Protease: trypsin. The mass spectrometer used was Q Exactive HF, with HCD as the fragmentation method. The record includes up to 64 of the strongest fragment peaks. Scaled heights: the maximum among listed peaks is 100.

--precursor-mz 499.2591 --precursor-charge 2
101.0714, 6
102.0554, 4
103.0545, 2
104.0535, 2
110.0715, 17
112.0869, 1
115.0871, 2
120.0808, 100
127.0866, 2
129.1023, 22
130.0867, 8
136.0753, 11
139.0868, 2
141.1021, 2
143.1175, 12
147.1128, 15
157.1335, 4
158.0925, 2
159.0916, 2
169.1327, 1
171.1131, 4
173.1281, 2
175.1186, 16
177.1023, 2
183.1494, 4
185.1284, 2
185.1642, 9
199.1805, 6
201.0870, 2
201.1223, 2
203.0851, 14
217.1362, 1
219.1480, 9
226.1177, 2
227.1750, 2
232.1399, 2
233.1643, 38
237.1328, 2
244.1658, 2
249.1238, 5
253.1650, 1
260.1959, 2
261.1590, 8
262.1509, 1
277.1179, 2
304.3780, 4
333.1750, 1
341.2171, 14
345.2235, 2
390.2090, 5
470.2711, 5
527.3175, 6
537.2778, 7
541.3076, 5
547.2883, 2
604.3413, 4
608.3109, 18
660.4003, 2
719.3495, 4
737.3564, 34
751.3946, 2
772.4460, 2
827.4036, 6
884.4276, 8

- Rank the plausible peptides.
  1) LFEAFQSR (firm)

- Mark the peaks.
  120.0808 (imm(F)); 233.1643 (a2); 737.3564 (y6); 608.3109 (b5); 175.1186 (y1); 884.4276 (y7); 261.1590 (b2); 537.2778 (y4); 101.0714 (imm(Q)); 249.1238 (internal FE-28); 102.0554 (imm(E)); 158.0925 (y1-17); 277.1179 (internal FE); 201.0870 (internal EA); 262.1509 (y2); 112.0869 (imm(R-17))

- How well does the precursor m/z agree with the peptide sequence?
  Theoretical m/z = 499.2587, thus error = +0.8 ppm.

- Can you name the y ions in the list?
  y1, y2, y4, y6 and y7.

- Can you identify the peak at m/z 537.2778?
  You are looking at y4 at m/z 537.2778, which corresponds to the last 4 residues (FQSR), charge 1+.